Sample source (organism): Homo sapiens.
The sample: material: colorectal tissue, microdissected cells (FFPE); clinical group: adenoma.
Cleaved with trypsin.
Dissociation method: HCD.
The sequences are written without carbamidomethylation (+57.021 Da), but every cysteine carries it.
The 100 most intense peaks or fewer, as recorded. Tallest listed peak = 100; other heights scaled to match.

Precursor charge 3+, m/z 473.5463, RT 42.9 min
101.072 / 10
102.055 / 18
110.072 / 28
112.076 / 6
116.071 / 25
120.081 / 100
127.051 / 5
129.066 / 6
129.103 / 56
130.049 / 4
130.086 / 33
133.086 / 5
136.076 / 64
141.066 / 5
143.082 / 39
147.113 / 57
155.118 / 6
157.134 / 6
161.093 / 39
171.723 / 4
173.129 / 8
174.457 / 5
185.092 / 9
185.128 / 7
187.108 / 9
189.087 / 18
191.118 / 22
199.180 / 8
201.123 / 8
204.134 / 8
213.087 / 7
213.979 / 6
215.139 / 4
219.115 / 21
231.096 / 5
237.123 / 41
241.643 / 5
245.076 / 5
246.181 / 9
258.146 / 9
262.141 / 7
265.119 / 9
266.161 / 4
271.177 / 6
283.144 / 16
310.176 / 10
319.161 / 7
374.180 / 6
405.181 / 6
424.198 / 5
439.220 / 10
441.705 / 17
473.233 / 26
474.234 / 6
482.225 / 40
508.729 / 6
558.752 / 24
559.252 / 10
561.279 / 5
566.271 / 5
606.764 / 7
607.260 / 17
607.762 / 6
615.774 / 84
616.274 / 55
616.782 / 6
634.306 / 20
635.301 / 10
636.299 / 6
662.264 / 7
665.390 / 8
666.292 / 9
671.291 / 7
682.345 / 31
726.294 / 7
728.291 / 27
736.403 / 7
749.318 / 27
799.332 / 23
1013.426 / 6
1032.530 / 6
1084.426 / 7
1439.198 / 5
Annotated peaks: 120.081 = imm(F), 615.774 = y10 2+, 136.076 = imm(Y), 147.113 = y1, 129.103 = y1-H2O, 616.274 = y10 2+ M+1, 482.225 = y4, 161.093 = a2, 130.086 = y1-NH3, 558.752 = y9 2+, 102.055 = imm(E), 189.087 = b2, 607.260 = y10-NH3 2+, 559.252 = y9 2+ M+1, 666.292 = y11 2+, 265.119 = b5-NH3 2+, 262.141 = y2, 606.764 = y10-H2O 2+, 319.161 = y3, 726.294 = y6, 607.762 = y10-NH3 2+ M+1, 616.782 = y10 2+ M+2, 245.076 = internal EN(deam)
Proposed sequence: STNSRFEN(deam)YGDK (99%)
Formula: C59H87N17O24
Share of listed intensity explained: 50%
Bonds covered: 8 of 11
Protein's organism: Homo sapiens